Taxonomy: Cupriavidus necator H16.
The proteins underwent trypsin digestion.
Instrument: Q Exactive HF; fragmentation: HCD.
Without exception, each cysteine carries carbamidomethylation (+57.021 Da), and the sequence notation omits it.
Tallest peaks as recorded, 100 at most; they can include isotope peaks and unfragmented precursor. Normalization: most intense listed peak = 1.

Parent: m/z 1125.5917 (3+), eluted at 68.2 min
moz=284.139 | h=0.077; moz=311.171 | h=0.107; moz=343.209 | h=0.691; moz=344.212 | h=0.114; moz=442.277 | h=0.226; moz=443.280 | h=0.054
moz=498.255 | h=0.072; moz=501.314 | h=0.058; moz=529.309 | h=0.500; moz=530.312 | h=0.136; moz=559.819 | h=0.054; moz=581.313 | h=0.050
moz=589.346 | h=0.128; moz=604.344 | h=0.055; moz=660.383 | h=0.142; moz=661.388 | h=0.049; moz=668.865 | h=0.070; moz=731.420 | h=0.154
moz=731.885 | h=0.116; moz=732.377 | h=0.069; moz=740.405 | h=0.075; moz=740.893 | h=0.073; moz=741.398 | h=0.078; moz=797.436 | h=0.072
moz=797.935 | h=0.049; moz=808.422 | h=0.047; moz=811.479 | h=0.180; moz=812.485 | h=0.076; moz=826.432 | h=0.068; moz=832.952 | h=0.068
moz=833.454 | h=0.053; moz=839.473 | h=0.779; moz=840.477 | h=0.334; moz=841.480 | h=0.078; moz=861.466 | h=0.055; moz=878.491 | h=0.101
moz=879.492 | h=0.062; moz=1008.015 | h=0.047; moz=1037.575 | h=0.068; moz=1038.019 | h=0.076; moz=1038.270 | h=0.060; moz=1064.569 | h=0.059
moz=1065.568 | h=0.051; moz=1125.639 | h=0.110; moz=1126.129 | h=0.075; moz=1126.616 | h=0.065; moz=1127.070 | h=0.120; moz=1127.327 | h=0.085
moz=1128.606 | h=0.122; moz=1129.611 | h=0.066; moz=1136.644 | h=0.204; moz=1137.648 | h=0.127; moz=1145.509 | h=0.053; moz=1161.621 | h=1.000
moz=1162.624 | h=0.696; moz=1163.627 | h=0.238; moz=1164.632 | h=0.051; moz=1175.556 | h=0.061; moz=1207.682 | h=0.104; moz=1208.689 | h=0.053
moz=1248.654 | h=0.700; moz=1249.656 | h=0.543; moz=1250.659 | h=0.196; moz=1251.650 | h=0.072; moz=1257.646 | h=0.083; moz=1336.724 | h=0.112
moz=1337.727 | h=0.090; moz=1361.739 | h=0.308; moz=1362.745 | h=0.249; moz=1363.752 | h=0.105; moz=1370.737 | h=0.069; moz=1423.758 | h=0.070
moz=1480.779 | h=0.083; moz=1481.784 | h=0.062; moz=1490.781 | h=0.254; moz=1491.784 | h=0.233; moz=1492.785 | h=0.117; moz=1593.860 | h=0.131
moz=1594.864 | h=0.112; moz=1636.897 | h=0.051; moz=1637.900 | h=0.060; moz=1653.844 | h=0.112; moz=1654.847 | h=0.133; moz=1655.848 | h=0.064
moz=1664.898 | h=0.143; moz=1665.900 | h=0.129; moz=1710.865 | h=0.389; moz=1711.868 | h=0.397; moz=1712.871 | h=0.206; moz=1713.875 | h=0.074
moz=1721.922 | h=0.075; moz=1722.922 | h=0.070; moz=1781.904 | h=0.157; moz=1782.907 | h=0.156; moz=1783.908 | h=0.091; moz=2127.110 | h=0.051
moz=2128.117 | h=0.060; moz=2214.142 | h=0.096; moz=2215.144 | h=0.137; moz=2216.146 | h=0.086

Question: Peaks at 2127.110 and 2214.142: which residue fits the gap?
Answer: Observed difference: 87.032. Matching residue: serine (S). Residue mass: 87.032.

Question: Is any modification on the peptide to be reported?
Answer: Negative.

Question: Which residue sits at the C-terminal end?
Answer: That is arginine (R).

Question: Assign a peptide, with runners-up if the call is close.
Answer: RSTALPNVPTVAESGLAGYELSPWFAAFVPAR (99%)

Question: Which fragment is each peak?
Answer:
284.139: int. PW
311.171: int. PNV
343.209: y3
344.212: y3 iso1
442.277: y4
443.280: y4 iso1
498.255: int. PTVAE
501.314: a5
529.309: b5
530.312: b5 iso1
559.819: b11-H2O^2
581.313: y10^2
589.346: y5
604.344: b12^2
660.383: y6
661.388: y6 iso1
668.865: b13^2
731.420: y7
731.885: b15-H2O^2
732.377: b15-NH3^2
740.405: b7
740.893: b15^2
741.398: b15^2 iso1
797.436: b16^2
797.935: b16^2 iso1
811.479: a8
812.485: a8 iso1
832.952: b17^2
833.454: b17^2 iso1
839.473: b8
840.477: b8 iso1
841.480: b8 iso2
861.466: b18^2
878.491: y8
879.492: y8 iso1
1037.575: b10
1064.569: y9
1065.568: y9 iso1
1136.644: b11
1137.648: b11 iso1
1161.621: y10
1162.624: y10 iso1
1163.627: y10 iso2
1164.632: y10 iso3
1207.682: b12
1208.689: b12 iso1
1248.654: y11
1249.656: y11 iso1
1250.659: y11 iso2
1336.724: b13
1337.727: b13 iso1
1361.739: y12
1362.745: y12 iso1
1363.752: y12 iso2
1423.758: b14
1480.779: b15
1481.784: b15 iso1
1490.781: y13
1491.784: y13 iso1
1492.785: y13 iso2
1593.860: b16
1594.864: b16 iso1
1636.897: a17
1637.900: a17 iso1
1653.844: y14
1654.847: y14 iso1
1655.848: y14 iso2
1664.898: b17
1665.900: b17 iso1
1710.865: y15
1711.868: y15 iso1
1712.871: y15 iso2
1713.875: y15 iso3
1721.922: b18
1722.922: b18 iso1
1781.904: y16
1782.907: y16 iso1
1783.908: y16 iso2
2127.110: b21
2128.117: b21 iso1
2214.142: b22
2215.144: b22 iso1
2216.146: b22 iso2

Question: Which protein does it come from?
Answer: Putative NagM-like protein (nagM1, Q7WWT9), residues 242 to 273.

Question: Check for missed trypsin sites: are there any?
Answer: The sequence shows 1: after R1.